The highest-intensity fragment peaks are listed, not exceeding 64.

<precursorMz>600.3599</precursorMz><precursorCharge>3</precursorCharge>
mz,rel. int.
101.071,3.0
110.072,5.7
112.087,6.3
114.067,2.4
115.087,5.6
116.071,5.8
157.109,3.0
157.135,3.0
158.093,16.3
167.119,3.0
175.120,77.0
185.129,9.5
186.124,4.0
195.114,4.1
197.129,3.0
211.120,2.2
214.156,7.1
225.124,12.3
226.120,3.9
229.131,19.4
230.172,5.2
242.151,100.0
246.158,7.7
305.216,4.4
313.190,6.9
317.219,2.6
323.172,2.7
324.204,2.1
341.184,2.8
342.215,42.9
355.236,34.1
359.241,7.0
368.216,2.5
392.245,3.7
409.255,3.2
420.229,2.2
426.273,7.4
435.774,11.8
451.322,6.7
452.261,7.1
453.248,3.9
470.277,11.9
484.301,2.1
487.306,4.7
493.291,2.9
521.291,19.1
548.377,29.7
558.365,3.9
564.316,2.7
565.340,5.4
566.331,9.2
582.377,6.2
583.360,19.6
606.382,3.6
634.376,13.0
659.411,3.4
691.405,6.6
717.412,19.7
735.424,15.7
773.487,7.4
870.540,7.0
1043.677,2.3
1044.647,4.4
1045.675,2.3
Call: [TMTpro]-SEITPPPPQPK[TMTpro], 99%
Modified residues: a TMTpro tag on the N-terminus and a TMTpro tag on K11
Monoisotopic mass: 1798.0486 Da
Mass error: +5.2 ppm
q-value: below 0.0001
Measured neutral mass: 1798.058 Da
Residues the ladder does not order: P8-Q9
Peak annotations:
548.377: y(2)
717.412: b(4)-H2O
521.291: b(2)
735.424: b(4)
634.376: b(3)
435.774: y(5)^2
773.487: y(4)
870.540: y(5)
451.322: y(1)
305.216: whole tag
392.245: b(1)
606.382: a(3)
659.411: y(3)-NH3
101.071: imm(Q)
493.291: a(2)
323.172: internal PPQ
420.229: internal PPPQ
484.301: y(6)^2

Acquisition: organism=Mus musculus. Sample conditions: material: medial prefrontal cortex. Digest: trypsin. The instrument used was Orbitrap Fusion Lumos.